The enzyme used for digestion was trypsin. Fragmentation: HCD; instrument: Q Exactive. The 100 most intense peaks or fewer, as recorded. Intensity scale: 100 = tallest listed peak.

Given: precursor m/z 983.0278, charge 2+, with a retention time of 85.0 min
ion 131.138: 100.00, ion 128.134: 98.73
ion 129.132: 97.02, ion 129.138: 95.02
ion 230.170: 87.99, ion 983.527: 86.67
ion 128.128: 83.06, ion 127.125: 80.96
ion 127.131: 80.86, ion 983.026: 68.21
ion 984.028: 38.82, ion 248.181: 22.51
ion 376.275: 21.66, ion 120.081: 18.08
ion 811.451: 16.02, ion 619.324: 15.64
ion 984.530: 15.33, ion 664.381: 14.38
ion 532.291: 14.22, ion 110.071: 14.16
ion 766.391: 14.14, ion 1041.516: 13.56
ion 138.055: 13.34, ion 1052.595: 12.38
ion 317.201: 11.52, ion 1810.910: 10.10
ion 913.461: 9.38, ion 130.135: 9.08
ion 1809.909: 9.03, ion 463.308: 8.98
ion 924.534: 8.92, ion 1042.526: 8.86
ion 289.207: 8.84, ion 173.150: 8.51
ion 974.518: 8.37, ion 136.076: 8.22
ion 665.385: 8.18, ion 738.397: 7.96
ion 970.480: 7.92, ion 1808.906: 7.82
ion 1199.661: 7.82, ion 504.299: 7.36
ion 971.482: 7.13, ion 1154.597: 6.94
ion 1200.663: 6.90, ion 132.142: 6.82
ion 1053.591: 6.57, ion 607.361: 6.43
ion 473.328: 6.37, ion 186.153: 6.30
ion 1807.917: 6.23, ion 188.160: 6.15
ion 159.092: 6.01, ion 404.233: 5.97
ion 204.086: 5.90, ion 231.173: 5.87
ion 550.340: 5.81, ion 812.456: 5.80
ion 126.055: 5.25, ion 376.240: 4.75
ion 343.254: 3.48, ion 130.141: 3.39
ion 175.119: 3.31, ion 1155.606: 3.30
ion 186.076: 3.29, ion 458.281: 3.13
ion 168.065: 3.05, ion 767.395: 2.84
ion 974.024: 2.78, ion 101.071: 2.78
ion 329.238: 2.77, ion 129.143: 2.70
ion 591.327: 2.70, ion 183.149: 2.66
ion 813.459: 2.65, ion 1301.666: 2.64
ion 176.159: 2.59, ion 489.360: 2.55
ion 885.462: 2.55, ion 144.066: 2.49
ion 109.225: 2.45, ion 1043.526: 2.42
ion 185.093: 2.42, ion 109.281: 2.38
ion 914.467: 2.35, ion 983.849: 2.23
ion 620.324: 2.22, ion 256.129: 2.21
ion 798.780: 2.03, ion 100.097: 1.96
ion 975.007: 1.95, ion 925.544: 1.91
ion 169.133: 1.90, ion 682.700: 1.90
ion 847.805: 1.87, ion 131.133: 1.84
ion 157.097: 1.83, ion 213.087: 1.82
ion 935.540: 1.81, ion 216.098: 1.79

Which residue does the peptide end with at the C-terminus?
Lysine [K].

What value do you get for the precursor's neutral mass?
Applying (m/z − 1.00728) × 2 yields 1964.041 Da.

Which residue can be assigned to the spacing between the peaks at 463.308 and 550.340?
Gap 87.032: serine (S), residue mass 87.032.

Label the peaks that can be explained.
y1 (376.275), y2 (463.308), y3 (550.340), y4 (607.361), y5 (664.381), y6 (811.451), y7 (924.534), y9 (1052.595), y10 (1199.661), b1 (317.201), b2 (404.233), b3 (532.291), b4 (619.324), b5 (766.391), b6 (913.461), b7 (970.480), b8 (1041.516), b9 (1154.597), b10 (1301.666), y10-H2O²⁺ (591.327), a1 (289.207), a2 (376.240), a3 (504.299), a5 (738.397), a6 (885.462), prec-H2O²⁺ (974.024), prec-NH3²⁺ (974.518), prec²⁺ (983.026), internal SQ (216.098), imm(Q) (101.071), imm(F) (120.081), cleaved tag (230.170), reporter ion (127.125), reporter ion (127.131), reporter ion (128.128), reporter ion (128.134), reporter ion (129.132), reporter ion (129.138), reporter ion (129.143), reporter ion (130.135), reporter ion (130.141), reporter ion (131.133), reporter ion (131.138), reporter ion+i (132.142), cleaved tag+i (231.173), b4+i (620.324), y5+i (665.385), b5+i (767.395), y6+i (812.456), y6+2i (813.459), b6+i (914.467), y7+i (925.544), b7+i (971.482), prec²⁺+i (983.527), prec²⁺+2i (984.028), prec²⁺+3i (984.530), b8+i (1042.526), b8+2i (1043.526), y9+i (1053.591), b9+i (1155.606), y10+i (1200.663)

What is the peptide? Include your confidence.
(+229.16)-SSQSFFGALFGGSSK(+229.16)
Match probability: 99%
Could also be: n/a

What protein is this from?
N-ethylmaleimide-sensitive factor attachment protein, alpha b (NAPA, I3J899), residues 35 to 49.

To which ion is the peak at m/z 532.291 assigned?
m/z 532.291 is labelled b3, which refers to the first 3 residues (SSQ), charge 1+.

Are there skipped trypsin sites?
It has none.